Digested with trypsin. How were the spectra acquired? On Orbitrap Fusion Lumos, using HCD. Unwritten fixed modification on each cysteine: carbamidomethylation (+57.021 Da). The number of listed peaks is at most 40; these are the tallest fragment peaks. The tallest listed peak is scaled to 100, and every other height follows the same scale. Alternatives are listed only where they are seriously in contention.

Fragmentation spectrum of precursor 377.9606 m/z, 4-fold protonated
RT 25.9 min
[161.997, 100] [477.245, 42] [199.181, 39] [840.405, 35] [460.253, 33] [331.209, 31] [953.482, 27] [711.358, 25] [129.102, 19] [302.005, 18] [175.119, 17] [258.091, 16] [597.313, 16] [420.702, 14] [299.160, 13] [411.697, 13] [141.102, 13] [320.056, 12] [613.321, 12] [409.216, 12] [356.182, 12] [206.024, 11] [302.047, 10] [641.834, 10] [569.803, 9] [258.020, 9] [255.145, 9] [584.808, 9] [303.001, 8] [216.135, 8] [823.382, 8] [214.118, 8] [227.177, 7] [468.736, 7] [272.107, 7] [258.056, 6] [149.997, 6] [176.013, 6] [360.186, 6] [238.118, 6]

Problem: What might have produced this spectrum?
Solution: IISK(gg)IENHEGVR
Match confidence: 0.99

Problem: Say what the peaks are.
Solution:
- 175.119: y1
- 199.181: a2
- 227.177: b2
- 299.160: y5^2
- 331.209: y3
- 356.182: y6^2
- 411.697: y7-18^2
- 420.702: y7^2
- 460.253: y4
- 468.736: y8-17^2
- 477.245: y8^2
- 597.313: y5
- 641.834: y10^2
- 711.358: y6
- 840.405: y7
- 953.482: y8

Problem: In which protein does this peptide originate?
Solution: Pyruvate kinase PKM (Pkm, P52480), residues 267 to 278.

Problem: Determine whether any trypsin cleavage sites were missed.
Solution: None present.